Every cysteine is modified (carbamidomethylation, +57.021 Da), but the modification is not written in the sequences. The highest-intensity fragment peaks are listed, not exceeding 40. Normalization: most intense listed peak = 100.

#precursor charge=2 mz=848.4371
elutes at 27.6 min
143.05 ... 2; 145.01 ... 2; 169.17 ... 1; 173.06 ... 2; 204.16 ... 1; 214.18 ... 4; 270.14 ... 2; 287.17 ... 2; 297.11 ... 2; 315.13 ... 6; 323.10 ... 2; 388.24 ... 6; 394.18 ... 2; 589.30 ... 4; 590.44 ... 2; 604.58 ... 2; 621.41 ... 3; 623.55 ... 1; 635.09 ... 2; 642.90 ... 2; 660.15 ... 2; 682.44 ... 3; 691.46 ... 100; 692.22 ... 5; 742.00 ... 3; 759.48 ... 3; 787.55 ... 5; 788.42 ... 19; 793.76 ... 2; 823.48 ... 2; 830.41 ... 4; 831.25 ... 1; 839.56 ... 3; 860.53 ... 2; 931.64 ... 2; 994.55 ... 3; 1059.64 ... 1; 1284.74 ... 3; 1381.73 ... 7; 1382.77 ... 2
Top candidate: AAATPPQQATAVSNPSGK (confident, 99%)
Molecular formula: C71H118N22O26 | Precursor error: +0.5 ppm | Bonds covered: 9 of 17 | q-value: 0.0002 | Protein match: Uncharacterized protein (KEC54_01875, A0AAX3WFX1) | Protein positions: 63-80 | Measured neutral mass: 1694.860 Da
Interpreted peaks: 143.05 -> b2; 204.16 -> y2; 214.18 -> b3; 315.13 -> b4; 388.24 -> y4; 394.18 -> b5-18; 589.30 -> y6; 590.44 -> y6 13C; 642.90 -> y13(2+); 682.44 -> y14-18(2+); 691.46 -> y14(2+); 742.00 -> y15(2+); 759.48 -> y8; 839.56 -> prec-18(2+); 931.64 -> y10; 1284.74 -> y13; 1381.73 -> y14; 1382.77 -> y14 13C

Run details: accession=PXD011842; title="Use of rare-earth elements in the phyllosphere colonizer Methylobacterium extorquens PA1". The sample was sourced from Methylorubrum extorquens PA1. Sample conditions: strain: PA1; material: bacterial cells. Proteins were subjected to digestion with trypsin. Instrument and fragmentation method: Orbitrap Fusion, HCD. Expect fragment mass errors of up to 0.5 m/z.